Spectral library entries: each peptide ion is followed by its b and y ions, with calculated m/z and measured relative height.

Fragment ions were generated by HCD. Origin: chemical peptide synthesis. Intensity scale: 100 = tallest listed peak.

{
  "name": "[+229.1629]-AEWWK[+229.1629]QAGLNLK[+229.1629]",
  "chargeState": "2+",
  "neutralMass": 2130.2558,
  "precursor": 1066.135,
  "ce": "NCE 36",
  "peakList": {"301.207": [42.0, "b1"], "376.276": [100.0, "y1"], "430.250": [54.0, "b2"], "489.360": [33.0, "y2"], "603.403": [35.0, "y3"], "616.329": [46.0, "b3"], "644.366": [14.0, "b6++"], "665.435": [18.0, "y8++"], "716.487": [12.0, "y4"], "758.474": [20.0, "y9++"], "764.937": [15.0, "b9++"], "773.508": [58.0, "y5"], "802.409": [23.0, "b4"], "821.959": [50.0, "b10++"], "844.545": [39.0, "y6"], "851.514": [52.0, "y10++"], "878.501": [21.0, "b11++"], "916.035": [20.0, "y11++"], "972.604": [47.0, "y7"], "1159.666": [70.0, "b5"], "1287.725": [48.0, "b6"], "1329.862": [34.0, "y8"], "1358.762": [38.0, "b7"], "1415.784": [19.0, "b8"], "1515.941": [15.0, "y9"], "1528.868": [15.0, "b9"], "1642.911": [27.0, "b10"]}
}

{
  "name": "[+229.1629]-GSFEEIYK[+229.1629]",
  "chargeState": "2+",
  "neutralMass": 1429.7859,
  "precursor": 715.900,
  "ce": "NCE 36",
  "peakList": {"287.192": [21.0, "b1"], "374.224": [23.0, "b2"], "376.276": [56.0, "y1"], "521.292": [21.0, "b3"], "539.339": [68.0, "y2"], "650.335": [48.0, "b4"], "652.423": [39.0, "y3"], "779.377": [100.0, "b5"], "781.466": [29.0, "y4"], "892.461": [69.0, "b6"], "910.508": [19.0, "y5"], "1055.525": [30.0, "b7"], "1057.577": [14.0, "y6"], "1144.609": [13.0, "y7"]}
}

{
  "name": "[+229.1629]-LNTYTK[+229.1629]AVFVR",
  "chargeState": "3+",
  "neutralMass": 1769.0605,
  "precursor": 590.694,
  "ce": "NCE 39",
  "peakList": {"175.119": [37.0, "y1"], "274.187": [3.0, "y2"], "343.254": [10.0, "b1"], "421.256": [4.0, "y3"], "457.297": [7.0, "b2"], "520.324": [3.0, "y4"], "525.337": [3.0, "y7++"], "558.345": [11.0, "b3"], "590.361": [46.0, "b6++"], "591.361": [100.0, "y5"], "606.869": [5.0, "y8++"], "625.879": [31.0, "b7++"], "657.393": [6.0, "y9++"], "675.413": [30.0, "b8++"], "714.414": [18.0, "y10++"], "721.408": [3.0, "b4"], "748.948": [21.0, "b9++"], "798.482": [11.0, "b10++"], "822.456": [3.0, "b5"], "1049.667": [2.0, "y7"], "1212.730": [1.0, "y8"]}
}

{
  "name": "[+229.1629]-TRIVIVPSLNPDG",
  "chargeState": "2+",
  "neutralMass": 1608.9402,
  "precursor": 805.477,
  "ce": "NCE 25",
  "peakList": {"191.066": [1.0, "y2"], "288.119": [100.0, "y3"], "402.162": [22.0, "y4"], "456.316": [9.0, "b6++"], "504.842": [4.0, "b7++"], "548.358": [9.0, "b8++"], "600.403": [2.0, "b3"], "604.900": [13.0, "b9++"], "661.922": [88.0, "b10++"], "699.331": [47.0, "y7"], "699.471": [7.0, "b4"], "710.448": [8.0, "b11++"], "767.961": [62.0, "b12++"], "812.556": [18.0, "b5"], "911.624": [57.0, "b6"], "1095.709": [7.0, "b8"], "1208.793": [16.0, "b9"], "1322.836": [48.0, "b10"]}
}

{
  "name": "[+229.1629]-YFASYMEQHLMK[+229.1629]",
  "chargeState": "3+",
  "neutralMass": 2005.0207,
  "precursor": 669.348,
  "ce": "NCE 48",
  "peakList": {"376.276": [84.0, "y1"], "393.234": [69.0, "b1"], "507.316": [83.0, "y2"], "540.302": [61.0, "b2"], "611.339": [64.0, "b3"], "620.400": [46.0, "y3"], "698.371": [100.0, "b4"], "861.434": [38.0, "b5"], "992.475": [14.0, "b6"], "1121.517": [7.0, "b7"], "1249.576": [4.0, "b8"]}
}

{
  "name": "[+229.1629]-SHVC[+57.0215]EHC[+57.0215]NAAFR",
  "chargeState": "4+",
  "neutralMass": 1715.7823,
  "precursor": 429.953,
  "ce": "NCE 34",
  "peakList": {"175.119": [45.0, "y1"], "227.634": [32.0, "b2++"], "317.202": [27.0, "b1"], "322.187": [51.0, "y2"], "357.184": [26.0, "b4++"], "393.224": [74.0, "y3"], "418.517": [26.0, "b8+++"], "421.705": [15.0, "b5++"], "438.201": [20.0, "y7++"], "454.261": [100.0, "b2"], "464.262": [64.0, "y4"], "490.234": [36.0, "b6++"], "553.330": [20.0, "b3"], "578.305": [51.0, "y5"], "582.737": [17.0, "y9++"], "713.360": [22.0, "b4"], "738.335": [35.0, "y6"], "842.403": [38.0, "b5"], "875.394": [15.0, "y7"]}
}

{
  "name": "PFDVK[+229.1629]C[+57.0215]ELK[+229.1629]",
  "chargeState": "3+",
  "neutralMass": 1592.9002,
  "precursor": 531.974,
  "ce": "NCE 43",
  "peakList": {"245.128": [25.0, "b2"], "360.155": [84.0, "b3"], "376.276": [100.0, "y1"], "408.744": [4.0, "b5++"], "489.360": [72.0, "y2"], "568.349": [54.0, "y5++"], "617.883": [50.0, "y6++"], "618.402": [45.0, "y3"], "675.397": [44.0, "y7++"], "748.931": [27.0, "y8++"], "778.433": [34.0, "y4"]}
}

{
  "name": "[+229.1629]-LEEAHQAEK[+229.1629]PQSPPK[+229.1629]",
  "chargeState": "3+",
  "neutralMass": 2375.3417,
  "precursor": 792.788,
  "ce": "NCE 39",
  "peakList": {"343.254": [19.0, "b1"], "376.276": [44.0, "y1"], "469.251": [5.0, "b6++"], "472.297": [25.0, "b2"], "473.328": [33.0, "y2"], "504.769": [4.0, "b7++"], "570.381": [100.0, "y3"], "601.339": [41.0, "b3"], "620.395": [15.0, "y7++"], "657.413": [40.0, "y4"], "672.377": [37.0, "b4"], "684.916": [5.0, "y8++"], "720.435": [17.0, "y9++"], "747.919": [45.0, "b9++"], "784.464": [8.0, "y10++"], "785.472": [6.0, "y5"], "809.435": [32.0, "b5"], "852.994": [7.0, "y11++"], "860.475": [20.0, "b11++"], "882.525": [78.0, "y6"], "888.512": [6.0, "y12++"], "903.991": [11.0, "b12++"], "937.494": [21.0, "b6"], "1008.531": [19.0, "b7"], "1137.574": [23.0, "b8"]}
}

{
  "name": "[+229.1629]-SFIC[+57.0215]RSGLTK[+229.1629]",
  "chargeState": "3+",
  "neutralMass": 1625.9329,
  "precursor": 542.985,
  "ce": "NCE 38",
  "peakList": {"239.165": [3.0, "y2++"], "317.202": [22.0, "b1"], "376.276": [64.0, "y1"], "445.785": [8.0, "y6++"], "447.247": [42.0, "b5++"], "464.271": [59.0, "b2"], "477.323": [100.0, "y2"], "490.763": [7.0, "b6++"], "519.274": [9.0, "b7++"], "525.800": [10.0, "y7++"], "575.816": [8.0, "b8++"], "577.355": [76.0, "b3"], "582.342": [16.0, "y8++"], "590.407": [19.0, "y3"], "626.339": [10.0, "b9++"], "647.429": [42.0, "y4"], "655.876": [22.0, "y9++"], "734.461": [54.0, "y5"], "893.486": [2.0, "b5"], "1251.672": [2.0, "b9"]}
}

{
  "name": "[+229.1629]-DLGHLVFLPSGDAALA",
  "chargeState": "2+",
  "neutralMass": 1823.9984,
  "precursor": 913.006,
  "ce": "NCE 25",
  "peakList": {"345.197": [4.0, "b1"], "458.281": [2.0, "b2"], "515.303": [2.0, "b3"], "562.837": [15.0, "b8++"], "611.363": [2.0, "b9++"], "652.362": [7.0, "b4"], "654.879": [4.0, "b10++"], "701.346": [52.0, "y8"], "740.904": [24.0, "b12++"], "765.446": [13.0, "b5"], "776.422": [49.0, "b13++"], "811.941": [100.0, "b14++"], "814.430": [10.0, "y9"], "864.514": [23.0, "b6"], "868.483": [33.0, "b15++"], "961.499": [3.0, "y10"], "1011.582": [19.0, "b7"], "1124.667": [46.0, "b8"]}
}

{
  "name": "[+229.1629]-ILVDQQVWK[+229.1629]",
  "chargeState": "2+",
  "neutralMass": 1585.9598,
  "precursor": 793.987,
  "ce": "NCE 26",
  "peakList": {"343.254": [40.0, "b1"], "376.276": [27.0, "y1"], "456.338": [31.0, "b2"], "555.407": [31.0, "b3"], "562.355": [44.0, "y2"], "661.423": [16.0, "y3"], "670.434": [100.0, "b4"], "789.482": [14.0, "y4"], "798.492": [12.0, "b5"], "917.541": [83.0, "y5"], "926.551": [18.0, "b6"], "1025.619": [35.0, "b7"], "1032.568": [38.0, "y6"], "1131.636": [24.0, "y7"], "1211.699": [15.0, "b8"], "1244.720": [34.0, "y8"]}
}